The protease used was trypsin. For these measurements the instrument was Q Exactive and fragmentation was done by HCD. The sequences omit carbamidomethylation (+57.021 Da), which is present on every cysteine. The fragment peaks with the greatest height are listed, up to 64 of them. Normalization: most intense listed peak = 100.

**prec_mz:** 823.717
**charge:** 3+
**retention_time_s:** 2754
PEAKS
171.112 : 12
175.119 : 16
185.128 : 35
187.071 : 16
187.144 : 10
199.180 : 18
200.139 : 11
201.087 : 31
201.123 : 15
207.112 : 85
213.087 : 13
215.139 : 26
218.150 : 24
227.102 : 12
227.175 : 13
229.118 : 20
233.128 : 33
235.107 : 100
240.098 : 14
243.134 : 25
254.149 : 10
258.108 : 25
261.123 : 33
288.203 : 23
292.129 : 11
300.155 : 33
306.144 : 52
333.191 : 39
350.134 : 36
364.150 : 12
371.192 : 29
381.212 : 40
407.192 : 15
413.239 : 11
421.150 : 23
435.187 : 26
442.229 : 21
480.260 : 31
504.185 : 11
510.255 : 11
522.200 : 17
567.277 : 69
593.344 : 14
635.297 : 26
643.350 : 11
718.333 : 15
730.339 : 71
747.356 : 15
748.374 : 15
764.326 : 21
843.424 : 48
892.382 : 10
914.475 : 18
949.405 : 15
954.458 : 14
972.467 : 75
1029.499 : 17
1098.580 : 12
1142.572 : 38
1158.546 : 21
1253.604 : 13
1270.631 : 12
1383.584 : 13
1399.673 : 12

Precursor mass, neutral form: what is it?
2468.129 Da, found by subtracting 1.00728 from the m/z and multiplying the difference by 3.

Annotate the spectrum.
ion	m/z
y2+ +AK	218.150
y3+ +Y	381.212
y4+ +E	510.255
y5+ +G	567.277
y6+ +Y	730.339
y7+ +L	843.424
y8+ +E	972.467
y10+ +GI	1142.572
b2+ +AY	235.107
b3+ +A	306.144
b4+ +E	435.187
y2-H2O+	200.139
y2-NH3+	201.123
y8-H2O+	954.458
y11-H2O+	1253.604
y13-H2O++	748.374
a2+	207.112
a4+	407.192
int GI	171.112
int EG	187.071
int TL-CO	187.144
int AE	201.087
int TL	215.139
int EP	227.102
int PY-CO	233.128
int LE	243.134
int PY	261.123
int EGI	300.155
int YGE	350.134
int YAE	364.150
int GIEL	413.239
int PYC	421.150
int PYCT	522.200
int PYCTLE	764.326

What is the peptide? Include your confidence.
* AYAEPYCTLEEGIELYGEYAK | fairly high, 90%

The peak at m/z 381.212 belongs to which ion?
At m/z 381.212: y3+, corresponding to the last 3 residues (YAK), charge 1+.

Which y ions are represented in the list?
y2, y3, y4, y5, y6, y7, y8 and y10.

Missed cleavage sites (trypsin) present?
The peptide contains none.